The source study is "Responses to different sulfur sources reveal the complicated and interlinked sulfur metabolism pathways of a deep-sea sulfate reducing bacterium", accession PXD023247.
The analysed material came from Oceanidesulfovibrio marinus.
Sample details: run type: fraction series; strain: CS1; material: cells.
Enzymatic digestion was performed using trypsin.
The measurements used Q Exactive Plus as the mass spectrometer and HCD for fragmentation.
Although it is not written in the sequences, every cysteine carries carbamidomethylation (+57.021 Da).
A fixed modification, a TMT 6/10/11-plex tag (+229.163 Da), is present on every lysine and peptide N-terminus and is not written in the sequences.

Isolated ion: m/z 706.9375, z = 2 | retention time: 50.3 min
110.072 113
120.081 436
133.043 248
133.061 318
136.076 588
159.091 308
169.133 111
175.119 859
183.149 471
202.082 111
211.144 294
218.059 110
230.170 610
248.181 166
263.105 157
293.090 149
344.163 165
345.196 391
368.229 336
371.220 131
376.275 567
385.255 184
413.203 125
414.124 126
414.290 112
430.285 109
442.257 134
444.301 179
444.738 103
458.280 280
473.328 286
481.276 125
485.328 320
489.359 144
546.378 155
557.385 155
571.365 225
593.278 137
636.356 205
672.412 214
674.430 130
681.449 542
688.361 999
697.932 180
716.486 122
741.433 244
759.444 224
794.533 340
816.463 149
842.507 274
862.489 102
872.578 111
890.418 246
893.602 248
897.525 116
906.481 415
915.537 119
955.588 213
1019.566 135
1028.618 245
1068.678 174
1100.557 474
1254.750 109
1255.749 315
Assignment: DLLSASVLPIR, 99%
Molecular formula: C61[13C]4H114N15[15N]O18
Calculated mass: 1411.8602 Da
Bond coverage: 7 of 10
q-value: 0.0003
Precursor neutral mass: 1411.860 Da
Fragment assignments:
* 175.119 = y1
* 230.170 = cleaved tag
* 345.196 = b1
* 368.229 = y3-NH3
* 385.255 = y3
* 430.285 = a2
* 458.280 = b2
* 571.365 = b3
* 697.932 = p-H2O^2
* 816.463 = b6
* 842.507 = y8
* 897.525 = b7-H2O
* 915.537 = b7
* 955.588 = y9
* 1028.618 = b8
* 1068.678 = y10